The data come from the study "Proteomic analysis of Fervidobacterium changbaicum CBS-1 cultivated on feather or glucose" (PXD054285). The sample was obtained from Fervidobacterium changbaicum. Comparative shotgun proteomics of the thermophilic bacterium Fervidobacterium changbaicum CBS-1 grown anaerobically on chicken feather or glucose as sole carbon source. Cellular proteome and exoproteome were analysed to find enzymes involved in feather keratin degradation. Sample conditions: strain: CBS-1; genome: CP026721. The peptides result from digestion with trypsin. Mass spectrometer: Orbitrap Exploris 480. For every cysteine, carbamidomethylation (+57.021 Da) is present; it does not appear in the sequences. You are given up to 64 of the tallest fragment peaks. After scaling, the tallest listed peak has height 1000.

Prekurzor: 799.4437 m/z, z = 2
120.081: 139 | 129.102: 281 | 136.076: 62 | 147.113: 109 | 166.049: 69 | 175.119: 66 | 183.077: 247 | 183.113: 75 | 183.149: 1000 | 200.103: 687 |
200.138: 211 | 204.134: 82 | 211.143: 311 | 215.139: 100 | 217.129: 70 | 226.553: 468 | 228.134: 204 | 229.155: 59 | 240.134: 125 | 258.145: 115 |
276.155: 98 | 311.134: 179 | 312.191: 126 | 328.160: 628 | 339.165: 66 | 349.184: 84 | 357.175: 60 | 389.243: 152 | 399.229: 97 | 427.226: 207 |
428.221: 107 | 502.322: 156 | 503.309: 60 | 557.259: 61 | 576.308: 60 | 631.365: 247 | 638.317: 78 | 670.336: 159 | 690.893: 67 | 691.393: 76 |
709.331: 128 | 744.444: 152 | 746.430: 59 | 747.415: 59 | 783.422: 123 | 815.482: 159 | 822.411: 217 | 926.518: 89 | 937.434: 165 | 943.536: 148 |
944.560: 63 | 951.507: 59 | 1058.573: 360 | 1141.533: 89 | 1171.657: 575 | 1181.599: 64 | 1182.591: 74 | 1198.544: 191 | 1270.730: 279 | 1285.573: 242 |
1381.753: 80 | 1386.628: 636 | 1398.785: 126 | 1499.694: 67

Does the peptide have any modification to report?
No, none to report.

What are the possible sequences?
{"AQQVLDQAIELLEK": "99%"}

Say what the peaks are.
129.102 is y1-H2O | 147.113 is y1 | 183.077 is b2-NH3 | 200.103 is b2 | 200.138 is QV-CO internal | 228.134 is QV internal | 258.145 is y2-H2O | 276.155 is y2 | 311.134 is b3-NH3 | 328.160 is b3 | 357.175 is LDQ internal | 389.243 is y3 | 427.226 is b4 | 502.322 is y4 | 631.365 is y5 | 638.317 is b6-NH3 | 690.893 is y12-H2O++ | 691.393 is y12-H2O++ 13C | 744.444 is y6 | 815.482 is y7 | 926.518 is y8-NH3 | 943.536 is y8 | 1058.573 is y9 | 1171.657 is y10 | 1270.730 is y11 | 1381.753 is y12-NH3 | 1398.785 is y12